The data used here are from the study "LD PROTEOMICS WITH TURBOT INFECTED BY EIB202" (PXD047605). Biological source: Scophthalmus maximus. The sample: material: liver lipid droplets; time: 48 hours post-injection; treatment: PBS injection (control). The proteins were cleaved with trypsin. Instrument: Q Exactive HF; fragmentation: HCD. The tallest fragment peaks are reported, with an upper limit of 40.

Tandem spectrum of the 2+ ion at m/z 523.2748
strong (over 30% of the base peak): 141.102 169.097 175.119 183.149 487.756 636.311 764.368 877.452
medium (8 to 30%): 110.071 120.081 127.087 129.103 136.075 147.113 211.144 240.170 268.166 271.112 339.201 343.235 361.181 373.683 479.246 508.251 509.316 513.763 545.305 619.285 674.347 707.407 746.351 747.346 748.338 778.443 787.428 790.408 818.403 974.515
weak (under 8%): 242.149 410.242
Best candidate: APIQQFADR
Reliability: 99%
PTMs: none
Calculated monoisotopic mass: 1044.5352 Da
Explained intensity: 69%
Bonds covered: 7 of 8
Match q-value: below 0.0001
Order not shown by the fragments: A7-D8
Fragment assignments: 764.37 is y6, 877.45 is y7, 487.76 is y8^2+, 169.10 is b2, 636.31 is y5, 141.10 is a2, 183.15 is int. PI-28, 175.12 is y1, 747.35 is y6-17, 508.25 is y4, 746.35 is y6-18, 211.14 is int. PI, 339.20 is int. PIQ, 361.18 is y3, 479.25 is y8-17^2+, 373.68 is y6-18^2+, 619.29 is y5-17, 120.08 is F immonium, 410.24 is b4, 242.15 is int. IQ